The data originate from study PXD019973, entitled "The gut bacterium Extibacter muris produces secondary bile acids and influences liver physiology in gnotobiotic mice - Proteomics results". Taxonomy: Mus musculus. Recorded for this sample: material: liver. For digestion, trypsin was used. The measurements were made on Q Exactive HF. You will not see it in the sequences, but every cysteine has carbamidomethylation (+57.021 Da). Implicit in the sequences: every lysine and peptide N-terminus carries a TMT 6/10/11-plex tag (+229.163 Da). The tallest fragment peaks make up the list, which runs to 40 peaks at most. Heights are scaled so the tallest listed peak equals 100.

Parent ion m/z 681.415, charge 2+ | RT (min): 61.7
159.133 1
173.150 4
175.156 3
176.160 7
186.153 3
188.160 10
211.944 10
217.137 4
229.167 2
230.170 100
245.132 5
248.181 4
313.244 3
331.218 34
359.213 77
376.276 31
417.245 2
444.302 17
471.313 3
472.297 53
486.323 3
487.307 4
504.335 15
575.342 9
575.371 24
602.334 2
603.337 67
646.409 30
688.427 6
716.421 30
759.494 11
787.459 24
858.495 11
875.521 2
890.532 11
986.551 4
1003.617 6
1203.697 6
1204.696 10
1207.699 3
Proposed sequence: EIMIAAQK
Match confidence: secure, 99%
Not ruled out: -
Chemical formula: C55[13C]8H110N12[15N]2O16S | Theoretical neutral mass: 1360.8154 Da | Share of listed intensity explained: 88% | Bonds covered: 7 of 7 | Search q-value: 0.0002 | Measured neutral mass: 1360.815 Da | Order taken from the database: none
Annotation:
m/z 230.170: intact tag
m/z 359.213: b_1
m/z 603.337: b_3
m/z 472.297: b_2
m/z 331.218: a_1
m/z 376.276: y_1
m/z 646.409: y_4
m/z 716.421: b_4
m/z 787.459: b_5
m/z 575.371: y_3
m/z 444.302: a_2
m/z 504.335: y_2
m/z 858.495: b_6
m/z 890.532: y_6
m/z 759.494: y_5
m/z 575.342: a_3
m/z 688.427: a_4
m/z 1003.617: y_7
m/z 245.132: int IM
m/z 487.307: y_2-NH3
m/z 986.551: b_7
m/z 217.137: int IM-CO
m/z 486.323: y_2-H2O